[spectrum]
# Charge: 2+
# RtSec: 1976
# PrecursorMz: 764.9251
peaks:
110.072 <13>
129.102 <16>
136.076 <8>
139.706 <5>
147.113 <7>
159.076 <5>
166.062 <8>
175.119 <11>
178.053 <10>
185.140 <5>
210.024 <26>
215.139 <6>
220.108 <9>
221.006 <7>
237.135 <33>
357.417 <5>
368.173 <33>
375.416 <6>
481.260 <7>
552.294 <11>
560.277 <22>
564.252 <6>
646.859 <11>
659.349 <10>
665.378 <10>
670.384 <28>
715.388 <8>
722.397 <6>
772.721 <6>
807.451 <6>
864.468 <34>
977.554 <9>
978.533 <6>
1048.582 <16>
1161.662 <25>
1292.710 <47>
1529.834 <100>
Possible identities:
1) VHMLALGHPILGDR	99%
Chemical formula: C68H113N21O17S
Calculated mass: 1527.8344 Da
Error: +0.8 ppm
Share of listed intensity explained: 53%
Bond coverage: 9 of 13
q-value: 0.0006
Observed mass: 1527.836 Da
Order not fixed by the main ion series: P9-D13
Fragment matches: 110.072 -> imm H | 175.119 -> y1 | 237.135 -> b2 | 368.173 -> b3 | 481.260 -> b4 | 552.294 -> b5 | 646.859 -> y12²⁺ | 665.378 -> b6 | 670.384 -> y6 | 715.388 -> y13²⁺ | 722.397 -> b7 | 807.451 -> y7 | 864.468 -> y8 | 977.554 -> y9 | 1048.582 -> y10 | 1161.662 -> y11 | 1292.710 -> y12

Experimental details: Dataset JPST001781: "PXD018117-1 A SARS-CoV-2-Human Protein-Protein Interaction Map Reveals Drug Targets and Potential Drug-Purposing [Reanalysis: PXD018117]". The protease used was trypsin. MS/MS acquired on Q Exactive Plus.